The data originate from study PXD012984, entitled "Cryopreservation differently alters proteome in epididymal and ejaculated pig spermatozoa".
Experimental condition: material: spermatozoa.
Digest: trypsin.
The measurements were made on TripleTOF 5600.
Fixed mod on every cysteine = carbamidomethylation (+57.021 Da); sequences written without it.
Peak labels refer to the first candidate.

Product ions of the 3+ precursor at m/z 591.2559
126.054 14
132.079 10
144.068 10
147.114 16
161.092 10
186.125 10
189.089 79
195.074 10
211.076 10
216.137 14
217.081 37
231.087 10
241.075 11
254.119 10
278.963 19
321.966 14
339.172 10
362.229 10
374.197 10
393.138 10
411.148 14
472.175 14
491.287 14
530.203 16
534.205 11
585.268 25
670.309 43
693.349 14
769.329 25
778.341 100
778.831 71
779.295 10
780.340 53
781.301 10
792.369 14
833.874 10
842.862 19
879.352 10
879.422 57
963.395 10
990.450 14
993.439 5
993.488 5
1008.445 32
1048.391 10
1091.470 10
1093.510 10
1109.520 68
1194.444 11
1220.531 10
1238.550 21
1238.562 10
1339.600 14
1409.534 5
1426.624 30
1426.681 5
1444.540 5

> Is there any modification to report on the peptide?
None.

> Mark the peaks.
- y1 +K, 147.114
- y4 +ESK, 491.287
- y7 +SDW, 879.422
- y9 +TE, 1109.520
- y10 +E, 1238.550
- y11 +T, 1339.600
- y11^2, 670.309
- y12 +S, 1426.624
- y13^2 +E, 778.341
- y14^2 +E, 842.862
- b2 +SE, 217.081
- b5 +EST, 534.205
- y8-H2O, 990.450
- y10-H2O, 1220.531
- y13-H2O^2, 769.329
- a2, 189.089

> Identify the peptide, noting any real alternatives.
  SEESTETESDWESKK - 99%

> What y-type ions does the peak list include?
y1, y4, y7, y9, y10, y11, y12, y13 and y14.